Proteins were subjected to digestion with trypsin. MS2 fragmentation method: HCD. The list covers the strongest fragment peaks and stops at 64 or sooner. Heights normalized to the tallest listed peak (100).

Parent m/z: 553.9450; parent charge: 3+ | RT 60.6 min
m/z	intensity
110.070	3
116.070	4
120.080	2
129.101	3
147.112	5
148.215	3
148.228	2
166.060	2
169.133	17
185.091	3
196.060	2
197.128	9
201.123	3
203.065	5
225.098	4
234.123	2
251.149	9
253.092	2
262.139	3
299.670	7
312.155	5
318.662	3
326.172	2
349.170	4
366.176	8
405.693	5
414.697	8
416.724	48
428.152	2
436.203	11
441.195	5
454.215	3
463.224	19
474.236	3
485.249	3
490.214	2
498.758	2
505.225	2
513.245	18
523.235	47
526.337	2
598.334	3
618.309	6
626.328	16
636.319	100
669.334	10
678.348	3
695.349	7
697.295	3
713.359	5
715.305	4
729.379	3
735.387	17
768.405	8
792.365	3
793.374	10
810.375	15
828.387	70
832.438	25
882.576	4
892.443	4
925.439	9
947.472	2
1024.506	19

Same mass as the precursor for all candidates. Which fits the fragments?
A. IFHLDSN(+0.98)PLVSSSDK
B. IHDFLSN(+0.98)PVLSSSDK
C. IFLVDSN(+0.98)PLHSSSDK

IHDFLSN(+0.98)PVLSSSDK, option B.

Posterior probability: 0.99
Annotated peaks:
- imm. H, 110.070
- imm. F, 120.080
- y1-H2O, 129.101
- y1, 147.112
- int(PV-CO), 169.133
- int(PV), 197.128
- int(LS), 201.123
- int(SN(+0.98)), 203.065
- int(HD-CO), 225.098
- b2, 251.149
- int(HD), 253.092
- y2, 262.139
- int(N(+0.98)PV), 312.155
- y6 2+, 318.662
- y3, 349.170
- b3, 366.176
- b7-H2O 2+, 405.693
- b7 2+, 414.697
- y8 2+, 416.724
- y4, 436.203
- b8-H2O 2+, 454.215
- b8 2+, 463.224
- y9 2+, 474.236
- a4, 485.249
- y5-H2O, 505.225
- b4, 513.245
- y5, 523.235
- a5, 598.334
- y6-H2O, 618.309
- b5, 626.328
- y6, 636.319
- b6-H2O, 695.349
- b6, 713.359
- y7, 735.387
- b7-H2O, 810.375
- b7, 828.387
- y8, 832.438
- b8, 925.439
- y9, 947.472
- b9, 1024.506